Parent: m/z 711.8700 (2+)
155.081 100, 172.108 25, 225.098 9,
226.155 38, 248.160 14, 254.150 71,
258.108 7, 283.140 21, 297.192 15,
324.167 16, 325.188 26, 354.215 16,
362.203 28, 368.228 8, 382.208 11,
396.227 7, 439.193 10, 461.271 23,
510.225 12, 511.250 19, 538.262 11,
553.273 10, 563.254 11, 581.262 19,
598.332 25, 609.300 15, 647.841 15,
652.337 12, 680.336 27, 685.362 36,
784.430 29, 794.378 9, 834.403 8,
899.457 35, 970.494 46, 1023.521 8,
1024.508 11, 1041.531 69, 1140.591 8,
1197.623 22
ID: GAPGVAADVSHVNTK - 0.99
Elemental formula: C60H99N19O21
Explained intensity: 76%
Cleavages seen: 12 of 14
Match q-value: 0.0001
Precursor neutral mass: 1421.725 Da
Peak assignments: 248.160 -> y_2, 362.203 -> y_3, 461.271 -> y_4, 598.332 -> y_5, 685.362 -> y_6, 784.430 -> y_7, 899.457 -> y_8, 970.494 -> y_9, 1041.531 -> y_10, 1140.591 -> y_11, 1197.623 -> y_12, 647.841 -> y_13(2+), 283.140 -> b_4, 382.208 -> b_5, 1023.521 -> y_10-18, 1024.508 -> y_10-17, 354.215 -> a_5, 155.081 -> int(PG), 225.098 -> int(SH), 254.150 -> int(PGV), 258.108 -> int(AAD), 324.167 -> int(VSH), 325.188 -> int(APGV), 396.227 -> int(PGVAA), 439.193 -> int(DVSH), 511.250 -> int(PGVAAD)

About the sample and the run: Biological source: Madurella mycetomatis. Digestion protease: trypsin. Fragmentation was carried out by HCD, with Q Exactive as the instrument.